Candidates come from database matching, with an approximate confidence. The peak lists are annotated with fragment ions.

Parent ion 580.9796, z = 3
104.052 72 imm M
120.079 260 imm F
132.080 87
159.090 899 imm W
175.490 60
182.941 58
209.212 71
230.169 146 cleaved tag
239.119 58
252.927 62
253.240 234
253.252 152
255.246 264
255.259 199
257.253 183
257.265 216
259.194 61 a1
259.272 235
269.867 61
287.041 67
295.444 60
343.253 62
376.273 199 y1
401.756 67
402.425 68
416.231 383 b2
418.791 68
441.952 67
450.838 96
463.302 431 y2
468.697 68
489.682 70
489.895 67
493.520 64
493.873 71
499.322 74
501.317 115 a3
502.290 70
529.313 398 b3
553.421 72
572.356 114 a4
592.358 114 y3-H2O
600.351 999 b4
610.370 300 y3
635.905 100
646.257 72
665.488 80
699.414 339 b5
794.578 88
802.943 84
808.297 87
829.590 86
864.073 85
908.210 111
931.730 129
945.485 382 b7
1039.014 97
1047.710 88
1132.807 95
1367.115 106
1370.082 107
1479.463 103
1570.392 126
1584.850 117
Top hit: [+229.1629]-GEIAVMDWFSK[+229.1629], probability 99%
Calculated mass: 1739.9322 Da
Mass error: -8.8 ppm
Matched intensity: 52%
Bonds covered: 8 of 10
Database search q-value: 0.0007
Protein: Granulins domain-containing protein (MGAL_10B088499, A0A8B6H4V6)
Protein positions: 158-168
Species: Mytilus galloprovincialis
Neutral mass: 1739.917 Da
Order not shown by the fragments: G1-E2, M6-D7

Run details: The sample is from Mytilus galloprovincialis. Experimental condition: material: oocytes; multiplexed conditions: seawater control, DMSO 1.5 M, ethylene glycol 1.5 M, each cryoprotectant with flash freezing or monitored slow freezing; fraction: 7. Proteins were cut into peptides with trypsin. Data were collected on LTQ Orbitrap Elite.